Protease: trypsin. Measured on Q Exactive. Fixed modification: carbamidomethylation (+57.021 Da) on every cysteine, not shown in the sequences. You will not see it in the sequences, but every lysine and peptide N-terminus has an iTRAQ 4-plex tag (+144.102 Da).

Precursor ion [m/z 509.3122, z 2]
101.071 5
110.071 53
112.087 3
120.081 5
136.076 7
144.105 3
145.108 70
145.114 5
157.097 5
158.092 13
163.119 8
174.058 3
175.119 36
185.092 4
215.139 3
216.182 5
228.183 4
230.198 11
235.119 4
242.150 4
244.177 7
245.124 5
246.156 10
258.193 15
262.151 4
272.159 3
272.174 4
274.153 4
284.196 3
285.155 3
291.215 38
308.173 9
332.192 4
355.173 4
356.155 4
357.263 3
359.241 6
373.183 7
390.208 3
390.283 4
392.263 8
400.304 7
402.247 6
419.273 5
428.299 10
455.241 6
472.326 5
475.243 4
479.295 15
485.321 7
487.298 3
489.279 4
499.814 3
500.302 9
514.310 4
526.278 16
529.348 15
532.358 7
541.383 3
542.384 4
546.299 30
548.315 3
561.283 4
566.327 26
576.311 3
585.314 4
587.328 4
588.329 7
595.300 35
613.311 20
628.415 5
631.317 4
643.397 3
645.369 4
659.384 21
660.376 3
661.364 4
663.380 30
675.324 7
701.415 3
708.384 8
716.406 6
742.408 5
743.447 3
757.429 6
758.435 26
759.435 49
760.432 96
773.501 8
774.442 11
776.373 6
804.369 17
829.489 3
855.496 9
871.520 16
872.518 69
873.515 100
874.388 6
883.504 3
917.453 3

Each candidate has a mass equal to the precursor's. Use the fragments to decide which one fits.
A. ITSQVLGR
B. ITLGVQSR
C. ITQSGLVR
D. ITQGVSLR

B, namely ITLGVQSR. b and y ions matched: 5 for A, 12 for B, 6 for C and 7 for D.

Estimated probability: 99%
Marked peaks: y1 175.119, y2 262.151, y3 390.208, y4 489.279, y5 546.299, y6 659.384, y7 760.432, b1 258.193, b2 359.241, b3 472.326, b4 529.348, b5 628.415, y1-17 158.092, y2-17 245.124, y3-17 373.183, a1 230.198, prec-18^2 500.302, internal TLG 272.159, internal GVQ 285.155, immonium Q 101.071, immonium R-17 112.087, intact tag 145.108